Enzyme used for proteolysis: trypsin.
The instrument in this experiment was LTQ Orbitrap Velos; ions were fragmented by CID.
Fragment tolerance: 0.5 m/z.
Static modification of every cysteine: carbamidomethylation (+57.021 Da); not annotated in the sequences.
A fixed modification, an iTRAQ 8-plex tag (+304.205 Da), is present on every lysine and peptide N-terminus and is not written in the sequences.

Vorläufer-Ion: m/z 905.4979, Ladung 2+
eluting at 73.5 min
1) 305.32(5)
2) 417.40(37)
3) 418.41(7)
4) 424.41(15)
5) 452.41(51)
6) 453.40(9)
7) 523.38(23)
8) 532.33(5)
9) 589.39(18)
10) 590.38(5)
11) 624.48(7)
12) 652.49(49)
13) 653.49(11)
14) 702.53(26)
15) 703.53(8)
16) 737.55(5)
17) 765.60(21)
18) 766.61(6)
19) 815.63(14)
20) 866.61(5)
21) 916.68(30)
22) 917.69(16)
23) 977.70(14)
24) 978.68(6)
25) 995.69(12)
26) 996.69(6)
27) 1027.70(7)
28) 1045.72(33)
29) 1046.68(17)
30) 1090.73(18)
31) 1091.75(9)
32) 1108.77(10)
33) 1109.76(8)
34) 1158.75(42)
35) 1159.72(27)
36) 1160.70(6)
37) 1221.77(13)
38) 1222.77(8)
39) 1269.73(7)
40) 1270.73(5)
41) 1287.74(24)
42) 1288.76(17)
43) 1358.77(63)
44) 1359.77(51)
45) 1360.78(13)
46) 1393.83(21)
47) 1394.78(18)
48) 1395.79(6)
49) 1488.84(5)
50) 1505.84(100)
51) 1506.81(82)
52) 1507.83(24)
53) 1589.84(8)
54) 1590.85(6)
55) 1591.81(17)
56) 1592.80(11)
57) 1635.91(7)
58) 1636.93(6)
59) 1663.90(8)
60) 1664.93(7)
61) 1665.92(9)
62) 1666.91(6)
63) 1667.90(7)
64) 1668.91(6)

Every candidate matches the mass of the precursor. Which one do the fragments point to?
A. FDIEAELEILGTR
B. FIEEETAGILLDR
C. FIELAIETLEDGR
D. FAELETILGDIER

Choice D (FAELETILGDIER).

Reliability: confident, 99%
Fragment annotation:
- y12, 1358.77
- b1, 452.41
- y12 13C, 1359.77
- b3, 652.49
- y10, 1158.75
- y3, 417.40
- y9, 1045.72
- y8, 916.68
- y10 13C, 1159.72
- y6, 702.53
- y11, 1287.74
- b2, 523.38
- b10, 1393.83
- b4, 765.60
- y5, 589.39
- b10 13C, 1394.78
- b7-H2O, 1090.73
- y11 13C, 1288.76
- y9 13C, 1046.68
- y8 13C, 917.69
- a1, 424.41
- b6-H2O, 977.70
- y7, 815.63
- b8, 1221.77
- b6, 995.69
- b3 13C, 653.49
- b7, 1108.77
- b7-H2O 13C, 1091.75
- b1 13C, 453.40
- b7 13C, 1109.76
- b8 13C, 1222.77
- y6 13C, 703.53
- y3 13C, 418.41
- b12, 1635.91
- y9-H2O, 1027.70
- a3, 624.48
- y11-H2O, 1269.73
- b12 13C, 1636.93
- b6-H2O 13C, 978.68
- b4 13C, 766.61
- b6 13C, 996.69
- b11-H2O, 1488.84
- y5 13C, 590.38
- y4, 532.33
- a5, 866.61
- a4, 737.55